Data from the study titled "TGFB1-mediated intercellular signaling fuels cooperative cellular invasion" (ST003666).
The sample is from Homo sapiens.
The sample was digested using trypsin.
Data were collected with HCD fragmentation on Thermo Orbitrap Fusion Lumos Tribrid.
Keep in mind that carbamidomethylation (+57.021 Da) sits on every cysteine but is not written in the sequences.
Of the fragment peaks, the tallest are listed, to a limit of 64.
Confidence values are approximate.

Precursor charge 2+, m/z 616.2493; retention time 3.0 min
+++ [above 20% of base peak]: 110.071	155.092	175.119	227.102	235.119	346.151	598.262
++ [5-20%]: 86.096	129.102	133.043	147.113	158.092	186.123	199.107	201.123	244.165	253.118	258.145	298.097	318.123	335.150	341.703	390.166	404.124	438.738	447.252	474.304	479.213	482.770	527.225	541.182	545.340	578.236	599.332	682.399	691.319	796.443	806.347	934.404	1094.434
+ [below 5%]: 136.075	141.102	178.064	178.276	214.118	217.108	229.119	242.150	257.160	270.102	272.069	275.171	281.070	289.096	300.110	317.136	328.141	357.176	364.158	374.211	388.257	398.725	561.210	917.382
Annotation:
- 86.096: immonium L/I
- 110.071: immonium H
- 133.043: immonium C(cam)
- 158.092: y1-NH3
- 175.119: y1
- 270.102: a2
- 298.097: b2
- 318.123: y2-NH3
- 335.150: y2
- 357.176: internal QDI
- 404.124: internal CQD
- 541.182: b4
- 561.210: y4-NH3
- 578.236: y4
- 691.319: y5
- 806.347: y6
- 917.382: y7-NH3
- 934.404: y7
- 1094.434: y8
Proposed peptide: HCQDINECR (prob. 0.99)
Chemical formula: C46H74N18O18S2; Monoisotopic mass: 1230.4870 Da; Error: -2.4 ppm; Share of listed intensity explained: 37%; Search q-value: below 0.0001; Protein: Latent-transforming growth factor beta-binding protein 2 (LTBP2, Q14767); Position in protein: 967-975; Precursor neutral mass: 1230.484 Da; Cleavage: one end was not made by the enzyme; Residues whose order the peaks leave open: N6-E7